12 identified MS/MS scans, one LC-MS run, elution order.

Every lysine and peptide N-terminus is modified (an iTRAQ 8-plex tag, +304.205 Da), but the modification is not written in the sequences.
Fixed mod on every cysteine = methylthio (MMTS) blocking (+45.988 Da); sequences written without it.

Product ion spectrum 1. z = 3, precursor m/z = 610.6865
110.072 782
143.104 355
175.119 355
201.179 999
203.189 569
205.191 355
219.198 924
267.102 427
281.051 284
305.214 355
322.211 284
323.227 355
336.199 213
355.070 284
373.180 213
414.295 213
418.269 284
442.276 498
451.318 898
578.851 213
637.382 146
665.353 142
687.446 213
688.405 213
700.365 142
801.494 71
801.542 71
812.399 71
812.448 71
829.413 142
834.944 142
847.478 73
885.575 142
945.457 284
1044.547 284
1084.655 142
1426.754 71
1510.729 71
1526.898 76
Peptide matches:
1. HPGSFDVVHVK (0.99)
Error: -1.8 ppm | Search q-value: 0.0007
Explained peaks: 451.318 = y(1), 687.446 = y(3), 885.575 = y(5), 442.276 = b(1), 945.457 = b(6), 1044.547 = b(7), 812.448 = b(5)-H2O, 110.072 = imm. H, 305.214 = cleaved tag

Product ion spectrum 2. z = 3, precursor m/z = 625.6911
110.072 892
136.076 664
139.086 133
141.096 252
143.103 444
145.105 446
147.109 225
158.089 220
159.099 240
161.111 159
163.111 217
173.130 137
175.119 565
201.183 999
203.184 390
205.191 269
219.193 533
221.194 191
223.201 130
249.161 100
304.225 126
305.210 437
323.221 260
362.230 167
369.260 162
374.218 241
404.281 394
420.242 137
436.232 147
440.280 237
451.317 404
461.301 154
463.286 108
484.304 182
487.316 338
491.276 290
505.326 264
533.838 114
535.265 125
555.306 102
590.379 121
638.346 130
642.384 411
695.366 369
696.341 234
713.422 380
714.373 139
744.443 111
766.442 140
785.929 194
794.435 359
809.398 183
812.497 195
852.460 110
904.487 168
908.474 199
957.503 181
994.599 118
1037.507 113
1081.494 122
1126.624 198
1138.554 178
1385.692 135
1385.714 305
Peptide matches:
1. KTEVLMENFR (0.90)
Error: -1.6 ppm | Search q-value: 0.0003 | From protein: RuvB-like 1 (RUVBL1, Q9Y265)
Explained peaks: 175.119 = y(1), 436.232 = y(3), 809.398 = y(6), 908.474 = y(7), 1037.507 = y(8), 1138.554 = y(9), 369.260 = b(1)++, 484.304 = b(3)++, 533.838 = b(4)++, 590.379 = b(5)++, 305.210 = cleaved tag

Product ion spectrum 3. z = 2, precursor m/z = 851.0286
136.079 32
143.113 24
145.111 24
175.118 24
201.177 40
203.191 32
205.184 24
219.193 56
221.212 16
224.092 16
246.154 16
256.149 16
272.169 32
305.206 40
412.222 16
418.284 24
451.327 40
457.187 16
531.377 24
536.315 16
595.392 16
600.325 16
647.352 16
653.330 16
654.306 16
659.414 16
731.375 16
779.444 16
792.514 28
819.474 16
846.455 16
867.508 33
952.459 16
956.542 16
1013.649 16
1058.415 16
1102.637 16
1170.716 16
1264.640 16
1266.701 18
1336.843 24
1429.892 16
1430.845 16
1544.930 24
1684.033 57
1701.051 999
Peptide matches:
1. ILFRPVASQLPR (0.90)
Error: +1.3 ppm | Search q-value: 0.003 | From protein: Prohibitin 1 (PHB1, P35232)
Explained peaks: 175.118 = y(1), 272.169 = y(2), 867.508 = y(8), 531.377 = b(2), 1429.892 = b(10), 1013.649 = b(6)-NH3, 1170.716 = b(8)-H2O, 1701.051 = p

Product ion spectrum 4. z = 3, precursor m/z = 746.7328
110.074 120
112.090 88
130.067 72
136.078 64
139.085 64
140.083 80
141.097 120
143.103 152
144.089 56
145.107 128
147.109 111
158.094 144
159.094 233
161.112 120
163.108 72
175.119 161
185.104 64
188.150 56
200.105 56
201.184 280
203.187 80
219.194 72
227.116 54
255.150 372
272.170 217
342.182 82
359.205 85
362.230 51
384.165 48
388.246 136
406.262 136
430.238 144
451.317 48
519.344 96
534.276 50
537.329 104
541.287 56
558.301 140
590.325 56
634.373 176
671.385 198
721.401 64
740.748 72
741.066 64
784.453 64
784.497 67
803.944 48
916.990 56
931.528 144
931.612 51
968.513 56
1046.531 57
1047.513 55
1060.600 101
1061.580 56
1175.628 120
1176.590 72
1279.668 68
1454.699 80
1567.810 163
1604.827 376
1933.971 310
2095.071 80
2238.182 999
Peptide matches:
1. TLDSWRDEFLIQASPR (0.99)
Error: +0.8 ppm | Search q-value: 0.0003 | From protein: Ras-related protein Rab-7a (RAB7A, P51149)
Explained peaks: 175.119 = y(1), 272.170 = y(2), 359.205 = y(3), 430.238 = y(4), 558.301 = y(5), 671.385 = y(6), 784.453 = y(7), 931.528 = y(8), 1175.628 = y(10), 1604.827 = y(13), 406.262 = b(1), 519.344 = b(2), 634.373 = b(3), 721.401 = b(4), 1454.699 = b(9), 1567.810 = b(10), 158.094 = y(1)-NH3, 255.150 = y(2)-NH3, 342.182 = y(3)-NH3, 741.066 = p-NH3+++, 2238.182 = p, 200.105 = int. QA, 159.094 = imm. W

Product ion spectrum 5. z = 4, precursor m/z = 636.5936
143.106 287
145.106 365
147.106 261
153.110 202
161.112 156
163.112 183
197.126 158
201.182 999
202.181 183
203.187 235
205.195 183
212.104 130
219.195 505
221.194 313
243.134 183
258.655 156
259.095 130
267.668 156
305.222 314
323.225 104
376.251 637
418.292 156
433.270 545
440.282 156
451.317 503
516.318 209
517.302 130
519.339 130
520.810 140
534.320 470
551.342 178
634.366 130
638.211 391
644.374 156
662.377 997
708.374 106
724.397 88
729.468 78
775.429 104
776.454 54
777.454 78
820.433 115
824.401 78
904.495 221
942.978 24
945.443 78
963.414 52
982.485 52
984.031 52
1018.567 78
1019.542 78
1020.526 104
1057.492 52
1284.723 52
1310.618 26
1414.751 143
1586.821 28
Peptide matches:
1. AGTQIENIEEDFRDGLK (0.90)
Error: -1.4 ppm | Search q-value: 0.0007 | From protein: Alpha-actinin-1 (ACTN1, P12814)
Explained peaks: 451.317 = y(1), 820.433 = y(11)++, 376.251 = b(1), 433.270 = b(2), 534.320 = b(3), 662.377 = b(4), 904.495 = b(6), 516.318 = b(3)-H2O, 644.374 = b(4)-H2O

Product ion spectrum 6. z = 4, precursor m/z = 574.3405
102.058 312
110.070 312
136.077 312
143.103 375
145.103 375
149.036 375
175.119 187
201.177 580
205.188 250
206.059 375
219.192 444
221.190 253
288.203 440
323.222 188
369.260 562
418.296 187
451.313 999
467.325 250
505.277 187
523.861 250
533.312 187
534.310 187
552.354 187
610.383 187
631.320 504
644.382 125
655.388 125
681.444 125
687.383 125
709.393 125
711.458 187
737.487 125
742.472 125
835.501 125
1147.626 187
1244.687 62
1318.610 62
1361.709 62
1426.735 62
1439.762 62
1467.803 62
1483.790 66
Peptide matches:
1. KPVIIIFDEPMDIR (0.90)
Error: -0.0 ppm | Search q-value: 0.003 | From protein: Sickle tail protein homolog (KIAA1217, Q5T5P2)
Explained peaks: 175.119 = y(1), 288.203 = y(2), 631.320 = y(5), 1361.709 = y(11), 369.260 = b(1)++, 467.325 = b(3)++, 523.861 = b(4)++

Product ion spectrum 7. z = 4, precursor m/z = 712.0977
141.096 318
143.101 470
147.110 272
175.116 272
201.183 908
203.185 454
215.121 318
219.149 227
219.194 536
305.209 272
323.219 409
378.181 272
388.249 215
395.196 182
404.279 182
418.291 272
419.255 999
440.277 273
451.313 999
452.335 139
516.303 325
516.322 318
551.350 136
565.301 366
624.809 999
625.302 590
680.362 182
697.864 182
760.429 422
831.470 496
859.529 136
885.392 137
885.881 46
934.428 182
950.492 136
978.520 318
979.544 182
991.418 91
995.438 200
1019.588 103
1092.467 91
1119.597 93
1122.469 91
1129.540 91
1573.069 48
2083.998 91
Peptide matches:
1. GGPPFAFVEFEDPRDAEDAVYGR (0.90)
Error: -1.6 ppm | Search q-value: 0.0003 | From protein: Serine/arginine-rich splicing factor 1 (SRSF1, Q07955)
Explained peaks: 175.116 = y(1), 565.301 = y(5), 995.438 = y(9), 624.809 = y(11)++, 934.428 = y(16)++, 419.255 = b(2), 516.303 = b(3), 760.429 = b(5), 831.470 = b(6), 978.520 = b(7), 378.181 = y(3)-NH3, 305.209 = cleaved tag

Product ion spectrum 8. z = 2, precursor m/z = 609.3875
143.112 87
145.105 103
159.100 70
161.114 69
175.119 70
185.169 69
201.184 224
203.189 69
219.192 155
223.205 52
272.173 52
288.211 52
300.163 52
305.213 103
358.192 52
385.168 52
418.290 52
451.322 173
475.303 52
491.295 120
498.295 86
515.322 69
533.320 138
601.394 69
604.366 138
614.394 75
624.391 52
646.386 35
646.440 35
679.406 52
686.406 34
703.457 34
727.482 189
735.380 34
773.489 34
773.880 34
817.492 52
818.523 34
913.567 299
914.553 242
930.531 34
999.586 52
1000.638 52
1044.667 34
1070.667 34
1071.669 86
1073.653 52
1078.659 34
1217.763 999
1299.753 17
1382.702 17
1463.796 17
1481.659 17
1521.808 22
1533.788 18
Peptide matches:
1. WIVNLIR (0.95)
Error: +0.5 ppm | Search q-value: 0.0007 | From protein: Eukaryotic translation initiation factor 3 subunit E (EIF3E, P60228)
Explained peaks: 175.119 = y(1), 515.322 = y(4), 614.394 = y(5), 727.482 = y(6), 491.295 = b(1), 604.366 = b(2), 703.457 = b(3), 817.492 = b(4), 498.295 = y(4)-NH3, 1217.763 = p, 305.213 = cleaved tag

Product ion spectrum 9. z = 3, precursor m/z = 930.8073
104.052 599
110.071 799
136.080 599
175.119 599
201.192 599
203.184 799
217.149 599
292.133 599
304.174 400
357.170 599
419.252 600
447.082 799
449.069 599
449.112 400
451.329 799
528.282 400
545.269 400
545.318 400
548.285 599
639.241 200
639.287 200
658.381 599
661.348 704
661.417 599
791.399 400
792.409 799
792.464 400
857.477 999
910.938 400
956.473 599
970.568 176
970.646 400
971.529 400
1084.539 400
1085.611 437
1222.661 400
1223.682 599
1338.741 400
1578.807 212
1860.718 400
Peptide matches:
1. NELMYQLEQDHDLQAILQER (0.90)
Error: +1.4 ppm | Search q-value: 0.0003 | From protein: ATP-dependent RNA helicase A (DHX9, Q08211)
Explained peaks: 175.119 = y(1), 658.381 = y(5), 857.477 = y(7), 970.568 = y(8), 1085.611 = y(9), 1222.661 = y(10), 419.252 = b(1), 792.409 = b(4), 910.938 = b(12)++, 528.282 = y(4)-NH3, 104.052 = imm. M, 110.071 = imm. H

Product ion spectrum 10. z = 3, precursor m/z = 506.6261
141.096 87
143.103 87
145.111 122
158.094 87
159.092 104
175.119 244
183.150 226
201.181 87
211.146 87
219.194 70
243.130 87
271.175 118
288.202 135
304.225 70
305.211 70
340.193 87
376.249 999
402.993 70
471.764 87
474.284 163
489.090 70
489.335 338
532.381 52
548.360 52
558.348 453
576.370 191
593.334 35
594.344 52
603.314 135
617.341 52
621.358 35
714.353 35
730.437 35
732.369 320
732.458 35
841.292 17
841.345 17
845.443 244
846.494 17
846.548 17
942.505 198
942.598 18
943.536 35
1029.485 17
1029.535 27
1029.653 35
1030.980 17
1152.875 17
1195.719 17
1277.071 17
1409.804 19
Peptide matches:
1. ALSPLEEWLR (0.99)
Error: +0.6 ppm | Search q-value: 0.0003 | From protein: Valine--tRNA ligase (VARS1, P26640)
Explained peaks: 175.119 = y(1), 288.202 = y(2), 474.284 = y(3), 603.314 = y(4), 732.369 = y(5), 845.443 = y(6), 942.505 = y(7), 471.764 = y(7)++, 1029.535 = y(8), 376.249 = b(1), 489.335 = b(2), 576.370 = b(3), 158.094 = y(1)-NH3, 271.175 = y(2)-NH3, 714.353 = y(5)-H2O, 558.348 = b(3)-H2O, 548.360 = a(3), 183.150 = int. PL-CO, 211.146 = int. PL, 159.092 = imm. W, 305.211 = cleaved tag

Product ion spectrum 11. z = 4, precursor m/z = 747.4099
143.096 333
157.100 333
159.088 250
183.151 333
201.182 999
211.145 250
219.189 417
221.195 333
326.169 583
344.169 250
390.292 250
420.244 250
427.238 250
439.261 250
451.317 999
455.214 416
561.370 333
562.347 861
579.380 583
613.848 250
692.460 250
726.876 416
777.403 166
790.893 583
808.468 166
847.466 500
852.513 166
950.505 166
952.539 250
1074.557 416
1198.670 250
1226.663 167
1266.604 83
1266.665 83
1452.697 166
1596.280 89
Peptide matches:
1. INDRFEFPEQLPLDEFLQK (0.90)
Error: +1.5 ppm | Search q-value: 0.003 | From protein: Ubiquitin carboxyl-terminal hydrolase 7 (USP7, Q93009)
Explained peaks: 451.317 = y(1), 579.380 = y(2), 692.460 = y(3), 1226.663 = b(7), 726.876 = b(9)++, 790.893 = b(10)++, 1074.557 = b(15)++, 561.370 = y(2)-H2O, 562.347 = y(2)-NH3, 326.169 = int. PLD, 455.214 = int. PLDE

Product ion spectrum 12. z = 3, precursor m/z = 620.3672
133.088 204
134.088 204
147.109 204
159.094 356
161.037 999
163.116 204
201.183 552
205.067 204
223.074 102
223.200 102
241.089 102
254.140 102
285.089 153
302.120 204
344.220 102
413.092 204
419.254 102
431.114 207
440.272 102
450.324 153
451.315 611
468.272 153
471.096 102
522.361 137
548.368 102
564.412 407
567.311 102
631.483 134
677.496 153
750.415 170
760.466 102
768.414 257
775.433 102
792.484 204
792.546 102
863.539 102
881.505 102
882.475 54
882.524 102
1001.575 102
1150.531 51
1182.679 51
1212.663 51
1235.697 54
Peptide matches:
1. YVNSIWDLLK (0.99)
Error: -0.9 ppm | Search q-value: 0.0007 | From protein: Cullin-3 (CUL3, Q13618)
Explained peaks: 451.315 = y(1), 564.412 = y(2), 677.496 = y(3), 468.272 = b(1), 768.414 = b(4), 881.505 = b(5), 750.415 = b(4)-H2O, 159.094 = imm. W

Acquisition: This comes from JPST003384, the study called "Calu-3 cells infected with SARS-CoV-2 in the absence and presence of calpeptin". Species sampled: Homo sapiens. Experimental condition: strain: Calu-3; material: cells. Digestion: trypsin. Which instrument? TripleTOF 5600.